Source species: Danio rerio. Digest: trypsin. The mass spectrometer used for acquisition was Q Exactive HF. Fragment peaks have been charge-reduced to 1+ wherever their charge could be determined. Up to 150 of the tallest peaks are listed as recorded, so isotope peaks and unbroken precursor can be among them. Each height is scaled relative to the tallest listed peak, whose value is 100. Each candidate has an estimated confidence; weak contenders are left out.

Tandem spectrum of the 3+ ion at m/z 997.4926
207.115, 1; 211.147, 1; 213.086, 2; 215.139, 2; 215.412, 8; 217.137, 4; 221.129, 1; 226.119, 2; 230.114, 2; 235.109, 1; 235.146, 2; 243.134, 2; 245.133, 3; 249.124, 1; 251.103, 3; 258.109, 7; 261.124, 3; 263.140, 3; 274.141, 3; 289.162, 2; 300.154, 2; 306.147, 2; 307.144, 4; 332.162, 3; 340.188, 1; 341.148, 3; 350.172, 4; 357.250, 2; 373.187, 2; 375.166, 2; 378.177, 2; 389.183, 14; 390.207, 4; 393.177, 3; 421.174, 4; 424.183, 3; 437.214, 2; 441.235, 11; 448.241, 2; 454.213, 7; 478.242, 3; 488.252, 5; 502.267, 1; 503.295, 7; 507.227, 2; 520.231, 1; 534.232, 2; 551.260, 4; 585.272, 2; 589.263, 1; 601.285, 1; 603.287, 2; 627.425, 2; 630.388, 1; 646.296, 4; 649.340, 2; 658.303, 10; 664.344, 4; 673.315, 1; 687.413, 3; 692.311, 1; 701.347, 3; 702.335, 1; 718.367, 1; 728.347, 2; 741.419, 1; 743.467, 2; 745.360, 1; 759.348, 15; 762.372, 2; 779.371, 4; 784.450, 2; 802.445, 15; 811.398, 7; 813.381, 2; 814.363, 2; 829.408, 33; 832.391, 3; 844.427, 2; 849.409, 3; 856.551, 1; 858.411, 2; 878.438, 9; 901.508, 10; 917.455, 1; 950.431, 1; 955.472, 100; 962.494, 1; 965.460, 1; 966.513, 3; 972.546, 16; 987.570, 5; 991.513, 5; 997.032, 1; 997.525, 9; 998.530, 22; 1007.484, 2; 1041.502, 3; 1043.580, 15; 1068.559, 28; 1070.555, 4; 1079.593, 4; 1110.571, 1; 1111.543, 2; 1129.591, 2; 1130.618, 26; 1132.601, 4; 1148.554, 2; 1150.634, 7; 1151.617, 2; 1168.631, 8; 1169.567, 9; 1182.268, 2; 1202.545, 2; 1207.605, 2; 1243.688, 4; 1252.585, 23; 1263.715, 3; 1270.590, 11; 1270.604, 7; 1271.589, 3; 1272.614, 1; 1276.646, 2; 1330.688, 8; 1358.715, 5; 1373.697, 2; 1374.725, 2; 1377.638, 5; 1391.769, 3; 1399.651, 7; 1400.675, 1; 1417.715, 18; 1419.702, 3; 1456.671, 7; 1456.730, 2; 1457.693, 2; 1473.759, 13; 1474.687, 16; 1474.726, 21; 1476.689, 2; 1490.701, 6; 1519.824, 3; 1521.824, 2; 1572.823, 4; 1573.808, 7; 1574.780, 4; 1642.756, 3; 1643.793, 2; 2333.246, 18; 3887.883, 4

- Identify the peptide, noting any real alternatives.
  TPLEPYQPDQTFGVSYVIPVTGFFC[+57.0215]K 0.98

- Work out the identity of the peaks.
  - 307.144: y2
- 454.213: y3
- 601.285: y4
- 658.303: y5
- 759.348: y6
- 858.411: y7
- 955.472: y8
- 478.242: y8^2+
- 1068.559: y9
- 1330.688: y11
- 1417.715: y12
- 1573.808: y14
- 441.235: b4
- 701.347: b6
- 829.408: b7
- 1041.502: b9
- 1169.567: b10
- 1270.590: b11
- 1474.687: b13
- 1400.675: y12-NH3
- 811.398: b7-H2O
- 1252.585: b11-H2O
- 1399.651: b12-H2O
- 1456.671: b13-H2O
- 1642.756: b15-H2O
- 213.086: internal PD
- 215.139: internal LE-CO
- 221.129: internal TF-CO
- 226.119: internal QP
- 230.114: internal QT
- 235.146: internal YV-CO
- 243.134: internal LE
- 249.124: internal TF
- 251.103: internal SY
- 261.124: internal PY
- 263.140: internal YV
- 306.147: internal TFG
- 332.162: internal VSY-H2O
- 340.188: internal PLE
- 341.148: internal QPD
- 350.172: internal VSY
- 389.183: internal PYQ
- 502.267: internal PVTGF
- 589.263: internal PDQTF
- 1271.589: b11 isotope

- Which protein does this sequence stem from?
  Uncharacterized protein isoform X1 (zgc:152816, A0AC58JKZ5), residues 852 to 877 (other genes whose proteins hold it: 1).

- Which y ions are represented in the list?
  y2, y3, y4, y5, y6, y7, y8, y9, y11, y12 and y14.